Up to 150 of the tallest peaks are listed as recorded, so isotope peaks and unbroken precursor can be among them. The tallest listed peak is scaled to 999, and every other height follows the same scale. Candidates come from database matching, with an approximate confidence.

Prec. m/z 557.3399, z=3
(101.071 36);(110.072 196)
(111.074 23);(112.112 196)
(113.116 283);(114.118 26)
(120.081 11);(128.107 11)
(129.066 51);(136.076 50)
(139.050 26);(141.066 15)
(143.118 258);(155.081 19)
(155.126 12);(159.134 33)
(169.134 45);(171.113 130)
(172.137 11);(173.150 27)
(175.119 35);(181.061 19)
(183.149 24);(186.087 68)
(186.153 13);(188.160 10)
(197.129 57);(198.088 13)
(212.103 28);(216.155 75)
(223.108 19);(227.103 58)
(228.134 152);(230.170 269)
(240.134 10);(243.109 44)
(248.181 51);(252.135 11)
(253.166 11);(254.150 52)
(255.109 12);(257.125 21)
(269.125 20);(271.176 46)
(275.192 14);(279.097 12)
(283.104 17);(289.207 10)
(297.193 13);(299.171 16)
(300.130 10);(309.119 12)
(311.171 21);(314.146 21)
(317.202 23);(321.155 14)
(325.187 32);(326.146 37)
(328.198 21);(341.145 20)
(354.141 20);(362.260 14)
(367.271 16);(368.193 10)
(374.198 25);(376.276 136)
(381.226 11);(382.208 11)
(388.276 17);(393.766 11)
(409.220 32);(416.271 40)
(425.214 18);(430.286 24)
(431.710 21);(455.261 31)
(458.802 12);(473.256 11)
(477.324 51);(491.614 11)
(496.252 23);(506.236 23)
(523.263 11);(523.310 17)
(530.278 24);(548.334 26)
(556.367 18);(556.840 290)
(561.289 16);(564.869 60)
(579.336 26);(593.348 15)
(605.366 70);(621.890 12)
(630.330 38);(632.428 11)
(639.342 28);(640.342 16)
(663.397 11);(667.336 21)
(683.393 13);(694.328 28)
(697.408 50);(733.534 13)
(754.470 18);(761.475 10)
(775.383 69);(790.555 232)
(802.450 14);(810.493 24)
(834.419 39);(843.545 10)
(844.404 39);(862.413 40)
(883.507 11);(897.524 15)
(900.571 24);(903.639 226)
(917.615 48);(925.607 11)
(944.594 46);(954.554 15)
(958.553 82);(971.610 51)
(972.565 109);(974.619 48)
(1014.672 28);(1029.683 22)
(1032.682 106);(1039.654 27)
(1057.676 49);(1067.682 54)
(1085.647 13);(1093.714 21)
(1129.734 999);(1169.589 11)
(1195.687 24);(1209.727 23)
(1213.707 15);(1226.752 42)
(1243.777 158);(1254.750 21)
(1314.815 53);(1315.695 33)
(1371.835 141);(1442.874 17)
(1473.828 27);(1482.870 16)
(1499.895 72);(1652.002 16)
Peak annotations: 376.276 = y1; 733.534 = y2; 367.271 = y2++; 790.555 = y3; 903.639 = y4; 1032.682 = y5; 1129.734 = y6; 1243.777 = y7; 1314.815 = y8; 1371.835 = y9; 1442.874 = y10; 1499.895 = y11; 171.113 = b2; 228.134 = b3; 299.171 = b4; 1014.672 = y5-H2O; 1226.752 = y7-NH3; 1482.870 = y11-NH3; 409.220 = b6-H2O; 523.263 = b7-H2O; 143.118 = a2; 271.176 = a4; 101.071 = int(GA-CO); 129.066 = int(GA); 186.087 = int(AN); 212.103 = int(NP); 227.103 = int(PE); 243.109 = int(GAN); 257.125 = int(GAGA); 314.146 = int(AGAN); 341.145 = int(NPE); 754.470 = int(PEIGK(tmt)); 230.170 = intact tag
Proposed peptide: GLGAGANPEIGK(tmt)K(tmt)
Chance of being right: 99%
Chemical formula: C68[13C]8H130N18[15N]2O21
Monoisotopic mass: 1668.9928 Da
Precursor error: +3.0 ppm
Explained intensity: 48%
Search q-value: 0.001
Residues whose order the peaks leave open: G1-L2

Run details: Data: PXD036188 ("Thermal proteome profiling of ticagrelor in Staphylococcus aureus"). The sample analysed here came from Staphylococcus aureus. The sample: tmt mix: ticagrelor doses and temperatures (2D thermal proteome profiling). Proteolysis: trypsin. MS instrument: Q Exactive.